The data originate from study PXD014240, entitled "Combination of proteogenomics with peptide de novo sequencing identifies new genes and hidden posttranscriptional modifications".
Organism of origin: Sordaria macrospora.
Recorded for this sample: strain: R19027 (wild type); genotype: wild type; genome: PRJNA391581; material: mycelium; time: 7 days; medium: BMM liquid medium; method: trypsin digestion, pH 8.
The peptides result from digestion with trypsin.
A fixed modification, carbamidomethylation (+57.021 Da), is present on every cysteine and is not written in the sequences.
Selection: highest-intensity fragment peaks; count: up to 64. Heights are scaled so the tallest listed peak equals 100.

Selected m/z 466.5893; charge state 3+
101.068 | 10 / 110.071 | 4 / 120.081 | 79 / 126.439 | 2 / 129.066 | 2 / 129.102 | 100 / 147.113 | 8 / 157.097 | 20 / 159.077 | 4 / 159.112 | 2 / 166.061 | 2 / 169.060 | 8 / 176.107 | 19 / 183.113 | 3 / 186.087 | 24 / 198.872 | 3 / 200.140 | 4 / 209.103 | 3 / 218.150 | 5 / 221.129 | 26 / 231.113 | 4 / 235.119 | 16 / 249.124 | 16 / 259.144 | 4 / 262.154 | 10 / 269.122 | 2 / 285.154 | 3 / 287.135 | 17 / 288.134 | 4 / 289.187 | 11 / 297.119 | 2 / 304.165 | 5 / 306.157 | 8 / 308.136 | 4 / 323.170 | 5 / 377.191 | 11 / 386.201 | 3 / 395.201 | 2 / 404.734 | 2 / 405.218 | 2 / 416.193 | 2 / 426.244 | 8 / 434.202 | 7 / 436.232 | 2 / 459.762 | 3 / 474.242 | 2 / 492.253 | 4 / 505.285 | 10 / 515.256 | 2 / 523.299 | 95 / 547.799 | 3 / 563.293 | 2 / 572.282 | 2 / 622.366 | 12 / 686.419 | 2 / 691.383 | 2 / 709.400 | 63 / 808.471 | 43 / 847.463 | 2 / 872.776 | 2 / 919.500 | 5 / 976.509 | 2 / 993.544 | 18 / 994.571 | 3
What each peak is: imm H = 110.071, imm F = 120.081, a2 = 129.102, y1 = 147.113, b2 = 157.097, int TG = 159.077, int GQ = 186.087, y2-H2O = 200.140, int HA = 209.103, y2 = 218.150, int FT-CO = 221.129, int FT-H2O = 231.113, int PH = 235.119, int FT = 249.124, y5 2+ = 262.154, int TGQ-H2O = 269.122, int GQV = 285.154, int TGQ = 287.135, y3 = 289.187, b3 = 304.165, int PHA = 306.157, int PHAA = 377.191, int TGQV = 386.201, y8 2+ = 404.734, b4 = 405.218, y4 = 426.244, int FTGQ = 434.202, y9-H2O 2+ = 459.762, y5 = 523.299, y11 2+ = 547.799, b6-H2O = 572.282, y6 = 622.366, y7-H2O = 691.383, y7 = 709.400, y8 = 808.471, y9-NH3 = 919.500, y10-NH3 = 976.509, y10 = 993.544
Match: GVFTGQVSVPHAAK [99%]
PTMs: none; Formula: C63H100N18O18; Matched intensity: 86%; Bonds covered: 11 of 13; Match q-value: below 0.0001; Protein match: Uncharacterized protein (SMACR_04869, A0A8S9A0G9); Position in protein: 127-140; Residues the ladder does not order: G1-V2, G5-Q6